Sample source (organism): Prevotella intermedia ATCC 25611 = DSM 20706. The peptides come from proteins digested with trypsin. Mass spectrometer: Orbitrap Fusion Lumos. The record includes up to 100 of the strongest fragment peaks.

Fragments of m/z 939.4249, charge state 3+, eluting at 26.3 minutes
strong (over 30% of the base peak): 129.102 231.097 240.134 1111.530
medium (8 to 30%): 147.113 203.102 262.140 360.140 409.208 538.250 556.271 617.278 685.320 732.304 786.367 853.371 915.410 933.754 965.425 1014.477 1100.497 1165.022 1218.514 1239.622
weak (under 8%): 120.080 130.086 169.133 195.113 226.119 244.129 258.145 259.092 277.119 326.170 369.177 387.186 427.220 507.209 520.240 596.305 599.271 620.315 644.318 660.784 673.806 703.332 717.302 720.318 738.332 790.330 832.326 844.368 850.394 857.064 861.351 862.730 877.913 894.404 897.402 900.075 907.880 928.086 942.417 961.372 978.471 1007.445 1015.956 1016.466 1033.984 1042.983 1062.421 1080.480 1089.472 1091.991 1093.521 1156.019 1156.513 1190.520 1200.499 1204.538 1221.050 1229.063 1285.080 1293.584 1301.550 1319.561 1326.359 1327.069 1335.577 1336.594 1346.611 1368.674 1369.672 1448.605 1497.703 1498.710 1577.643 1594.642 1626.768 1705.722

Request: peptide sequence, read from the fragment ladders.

The precursor's neutral mass is 2815.253 Da, given m/z 939.4249 and charge 3+.

In the y series, reading runs from the C-terminus and begins at water plus a proton (19.018):
y1 147.113: +128.095 = K
y2 262.140: +115.027 = D
y3 409.208: +147.068 = F
y4 538.250: +129.042 = E
y5 685.320: +147.070 = F
y6 786.367: +101.047 = T
y7 915.410: +129.043 = E
y8 1014.477: +99.067 = V
y9 1111.530: +97.053 = P
y10 1239.622: +128.092 = K
y11 1368.674: +129.052 = E
y12 1497.703: +129.029 = E
MH+ exceeds the last y ion by 1318.56, corresponding to a stretch that the mass alone does not identify

b ions in order from the N-terminus, measured from a proton (1.007):
b2 231.097: +230.090 = a gap consistent with E + T, or M + V
b3 360.140: +129.043 = E
b5 617.278: +257.138 = a gap consistent with E + K, or R + T
b6 732.304: +115.026 = D
b7 861.351: +129.047 = E
b9 1062.421: +201.070 = a gap consistent with N + S
b10 1190.520: +128.099 = K
b11 1319.561: +129.041 = E
b12 1448.605: +129.044 = E
b13 1577.643: +129.038 = E
b14 1705.722: +128.079 = K

Putting the steps together: <230.090>E<257.138>DE<201.070>KEEEKPVETFEFDK. This is not a full sequence.

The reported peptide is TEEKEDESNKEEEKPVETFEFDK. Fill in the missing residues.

230.090: TE, 230.090 by calculation
257.138: KE, 257.138 by calculation
201.070: SN, 201.075 by calculation
The peptide's calculated mass is 2815.256 Da.

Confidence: 99%
Ions assigned: 120.08 [F immonium], 129.10 [y1-H2O], 130.09 [y1-NH3], 147.11 [y1], 203.10 [a2], 231.10 [b2], 240.13 [EK-H2O internal], 244.13 [y2-H2O], 258.15 [EK internal], 259.09 [EE internal], 262.14 [y2], 277.12 [FE internal], 326.17 [PVE internal], 360.14 [b3], 369.18 [EEK-H2O internal], 387.19 [EEK internal], 409.21 [y3], 427.22 [PVET internal], 507.21 [ETFE internal], 520.24 [y4-H2O], 538.25 [y4], 556.27 [y9++], 599.27 [b5-H2O], 617.28 [b5], 620.32 [y10++], 685.32 [y5], 703.33 [PVETFE internal], 732.30 [b6], 786.37 [y6], 844.37 [b14-H2O++], 853.37 [b14++], 861.35 [b7], 862.73 [y21+++], 897.40 [y7-H2O], 915.41 [y7], 933.75 [p-NH3+++], 942.42 [b16-H2O++], 978.47 [y16++], 1007.45 [b17-NH3++], 1014.48 [y8], 1015.96 [b17++], 1016.47 [b17++ isotope], 1033.98 [y17-H2O++], 1042.98 [y17++], 1062.42 [b9], 1091.99 [y18-NH3++], 1093.52 [y9-H2O], 1100.50 [y18++], 1111.53 [y9], 1156.02 [y19-H2O++], 1156.51 [y19-NH3++], 1165.02 [y19++], 1190.52 [b10], 1204.54 [b20++], 1229.06 [y20++], 1239.62 [y10], 1285.08 [y21-NH3++], 1293.58 [y21++], 1301.55 [b11-H2O], 1319.56 [b11], 1327.07 [b22-NH3++], 1335.58 [b22++], 1368.67 [y11], 1369.67 [y11 isotope], 1448.61 [b12], 1497.70 [y12], 1498.71 [y12 isotope], 1577.64 [b13], 1626.77 [y13], 1705.72 [b14]